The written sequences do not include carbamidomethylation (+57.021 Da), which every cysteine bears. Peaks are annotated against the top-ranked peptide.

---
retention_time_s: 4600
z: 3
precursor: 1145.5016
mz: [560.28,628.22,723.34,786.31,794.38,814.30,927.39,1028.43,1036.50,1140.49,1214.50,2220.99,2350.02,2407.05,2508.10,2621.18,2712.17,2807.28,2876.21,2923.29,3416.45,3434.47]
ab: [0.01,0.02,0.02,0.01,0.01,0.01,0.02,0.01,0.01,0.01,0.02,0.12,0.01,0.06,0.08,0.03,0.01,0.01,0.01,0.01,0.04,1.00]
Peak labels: y5 (560.28), y6 (723.34), y7 (794.38), y9 (1036.50), y20 (2220.99), y21 (2350.02), y22 (2407.05), y23 (2508.10), y24 (2621.18), y25 (2807.28), b5 (628.22), b6 (814.30), b7 (927.39), b8 (1028.43), b10 (1214.50), a6 (786.31), precursor (3434.47)
Plausible peptides:
- FDYSDWLTGEPNDNGGKENCVELAYGAEQR 0.90
PTMs: only the fixed ones; Molecular formula: C147H212N40O54S; Intensity explained: 95%; Bond coverage: 10 of 29; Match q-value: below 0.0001; Order taken from the database: F1-D5, P11-V21, E22-L23, G26-R30

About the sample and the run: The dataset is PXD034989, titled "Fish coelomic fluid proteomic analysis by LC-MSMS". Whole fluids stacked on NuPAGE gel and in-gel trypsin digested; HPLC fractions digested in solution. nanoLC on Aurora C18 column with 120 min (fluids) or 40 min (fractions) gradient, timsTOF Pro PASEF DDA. For digestion, trypsin was used. Which instrument? timsTOF Pro.